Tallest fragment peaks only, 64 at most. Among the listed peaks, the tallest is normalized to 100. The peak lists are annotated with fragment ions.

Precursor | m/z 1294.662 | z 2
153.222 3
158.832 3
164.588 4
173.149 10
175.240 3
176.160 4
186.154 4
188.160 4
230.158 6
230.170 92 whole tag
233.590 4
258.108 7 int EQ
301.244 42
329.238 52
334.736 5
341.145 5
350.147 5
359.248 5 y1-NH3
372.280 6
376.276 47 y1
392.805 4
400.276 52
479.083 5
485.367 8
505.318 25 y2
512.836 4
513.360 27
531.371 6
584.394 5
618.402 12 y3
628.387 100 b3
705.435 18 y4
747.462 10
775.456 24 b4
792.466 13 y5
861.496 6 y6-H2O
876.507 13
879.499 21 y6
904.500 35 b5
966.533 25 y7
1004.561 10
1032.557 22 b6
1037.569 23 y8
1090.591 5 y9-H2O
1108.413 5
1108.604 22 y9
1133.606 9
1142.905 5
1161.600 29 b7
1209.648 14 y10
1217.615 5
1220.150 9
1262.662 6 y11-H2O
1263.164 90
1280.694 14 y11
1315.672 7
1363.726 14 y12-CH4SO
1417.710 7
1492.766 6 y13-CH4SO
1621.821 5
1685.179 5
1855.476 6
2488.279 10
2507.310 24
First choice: (tmt)-RLEFEQEM(ox)ATAASSSSLEK(tmt) (confidence 99%)
Monoisotopic mass: 2587.3205 Da
Explained intensity: 54%
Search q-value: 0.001
From protein: Actin (Q38QA2)
Species: Canis lupus
Observed mass: 2587.309 Da

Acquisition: The sample comes from Canis lupus familiaris. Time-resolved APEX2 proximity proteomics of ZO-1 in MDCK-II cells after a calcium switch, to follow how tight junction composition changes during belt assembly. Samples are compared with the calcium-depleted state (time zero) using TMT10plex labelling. APEX2 biotin-phenol labelling, SP3 digestion with trypsin, TMT10plex labelling, high-pH fractionation into 6 fractions, nanoLC on Orbitrap Fusion Lumos, data-dependent acquisition. Sample details: strain: MDCK-II. The peptides come from proteins digested with trypsin. Spectra from Orbitrap Fusion Lumos.